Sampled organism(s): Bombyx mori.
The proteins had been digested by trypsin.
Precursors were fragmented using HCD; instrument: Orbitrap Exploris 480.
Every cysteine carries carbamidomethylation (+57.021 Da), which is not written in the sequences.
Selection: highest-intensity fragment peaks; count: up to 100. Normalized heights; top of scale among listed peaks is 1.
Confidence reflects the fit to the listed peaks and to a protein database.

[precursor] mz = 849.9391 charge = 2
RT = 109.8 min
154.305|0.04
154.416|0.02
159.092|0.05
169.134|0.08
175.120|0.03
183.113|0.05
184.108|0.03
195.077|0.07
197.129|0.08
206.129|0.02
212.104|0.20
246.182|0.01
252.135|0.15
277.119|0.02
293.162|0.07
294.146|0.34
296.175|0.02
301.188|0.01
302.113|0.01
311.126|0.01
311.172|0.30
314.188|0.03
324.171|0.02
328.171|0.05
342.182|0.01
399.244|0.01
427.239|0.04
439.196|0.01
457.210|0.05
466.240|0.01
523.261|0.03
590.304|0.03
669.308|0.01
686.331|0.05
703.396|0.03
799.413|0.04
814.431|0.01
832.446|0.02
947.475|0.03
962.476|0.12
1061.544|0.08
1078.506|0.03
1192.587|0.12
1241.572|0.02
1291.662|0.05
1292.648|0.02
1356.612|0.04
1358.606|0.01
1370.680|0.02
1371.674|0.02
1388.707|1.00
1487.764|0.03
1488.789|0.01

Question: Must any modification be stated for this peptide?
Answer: No, none.

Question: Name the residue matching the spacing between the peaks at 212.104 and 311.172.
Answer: They sit 99.068 apart, and that matches valine (V) (residue mass 99.068).

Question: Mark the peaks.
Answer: 175.120 y1; 466.240 y4; 523.261 y5; 686.331 y6; 799.413 y7; 962.476 y8; 1061.544 y9; 1192.587 y10; 1291.662 y11; 1388.707 y12; 1487.764 y13; 212.104 b2; 311.172 b3; 669.308 y6-NH3; 1371.674 y12-NH3; 195.077 b2-NH3; 293.162 b3-H2O; 294.146 b3-NH3; 184.108 a2; 169.134 int(PV-CO); 197.129 int(PV); 328.171 int(PVM); 427.239 int(VPVM); 590.304 int(PVMVY)

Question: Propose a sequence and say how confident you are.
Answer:
- NPVPVMVYIYGGSFR - 99%

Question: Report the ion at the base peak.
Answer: The peak at m/z 1388.707 comes from y12, that is, the last 12 residues (PVMVYIYGGSFR), charge 1+.

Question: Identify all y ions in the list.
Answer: y1, y4, y5, y6, y7, y8, y9, y10, y11, y12 and y13.

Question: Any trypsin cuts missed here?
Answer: None present.

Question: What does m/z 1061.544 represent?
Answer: The identity of the m/z 1061.544 peak is y9: the last 9 residues (VYIYGGSFR), charge 1+.